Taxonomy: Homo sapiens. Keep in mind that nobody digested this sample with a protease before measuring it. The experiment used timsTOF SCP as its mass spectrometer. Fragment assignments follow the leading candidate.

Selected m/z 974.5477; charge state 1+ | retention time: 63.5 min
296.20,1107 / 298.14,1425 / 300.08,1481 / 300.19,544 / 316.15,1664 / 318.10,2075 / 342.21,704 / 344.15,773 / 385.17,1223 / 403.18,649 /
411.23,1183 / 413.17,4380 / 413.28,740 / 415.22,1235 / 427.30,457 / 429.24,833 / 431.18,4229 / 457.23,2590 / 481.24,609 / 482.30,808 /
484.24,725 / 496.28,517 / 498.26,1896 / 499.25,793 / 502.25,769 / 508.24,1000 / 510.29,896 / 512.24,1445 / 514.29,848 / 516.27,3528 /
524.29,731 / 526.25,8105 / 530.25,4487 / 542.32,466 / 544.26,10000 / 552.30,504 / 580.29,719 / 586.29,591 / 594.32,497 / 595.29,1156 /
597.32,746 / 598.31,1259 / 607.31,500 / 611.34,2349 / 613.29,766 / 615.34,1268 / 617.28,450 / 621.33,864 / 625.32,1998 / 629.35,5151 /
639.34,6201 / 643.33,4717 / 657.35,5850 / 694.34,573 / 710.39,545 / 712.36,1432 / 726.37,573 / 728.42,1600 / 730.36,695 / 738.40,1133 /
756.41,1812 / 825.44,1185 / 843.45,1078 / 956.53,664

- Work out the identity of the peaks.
  342.21 [b3]; 457.23 [b4]; 544.26 [b5]; 657.35 [b6]; 756.41 [b7]; 843.45 [b8]; 300.19 [y3-H2O]; 413.28 [y4-H2O]; 615.34 [y6-H2O]; 730.36 [y7-H2O]; 526.25 [b5-H2O]; 639.34 [b6-H2O]; 738.40 [b7-H2O]; 825.44 [b8-H2O]; 429.24 [a4]; 516.27 [a5]; 629.35 [a6]; 728.42 [a7]; 956.53 [prec-H2O]; 298.14 [int. DSL-H2O]; 300.08 [int. DDS-H2O]; 316.15 [int. DSL]; 318.10 [int. DDS]; 344.15 [int. LDD]; 415.22 [int. DSLV]; 431.18 [int. LDDS]

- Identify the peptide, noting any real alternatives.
  LLDDSLVSI
Probability correct: 0.99

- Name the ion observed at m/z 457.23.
  That's b4 at m/z 457.23, in other words the first 4 residues (LLDD), charge 1+.